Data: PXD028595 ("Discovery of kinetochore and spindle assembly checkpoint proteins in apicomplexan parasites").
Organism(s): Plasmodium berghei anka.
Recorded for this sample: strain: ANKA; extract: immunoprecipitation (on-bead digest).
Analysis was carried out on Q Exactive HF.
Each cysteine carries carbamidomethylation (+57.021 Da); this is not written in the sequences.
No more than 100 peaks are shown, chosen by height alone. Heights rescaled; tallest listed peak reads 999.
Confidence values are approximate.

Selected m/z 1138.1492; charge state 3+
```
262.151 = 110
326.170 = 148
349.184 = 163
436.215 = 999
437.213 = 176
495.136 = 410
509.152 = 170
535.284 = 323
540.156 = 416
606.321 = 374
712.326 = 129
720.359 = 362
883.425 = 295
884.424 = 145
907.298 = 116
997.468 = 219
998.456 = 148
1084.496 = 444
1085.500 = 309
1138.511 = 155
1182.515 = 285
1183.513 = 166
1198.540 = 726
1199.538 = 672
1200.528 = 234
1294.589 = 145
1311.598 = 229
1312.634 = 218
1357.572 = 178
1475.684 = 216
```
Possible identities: none found
Observed mass: 3411.426 Da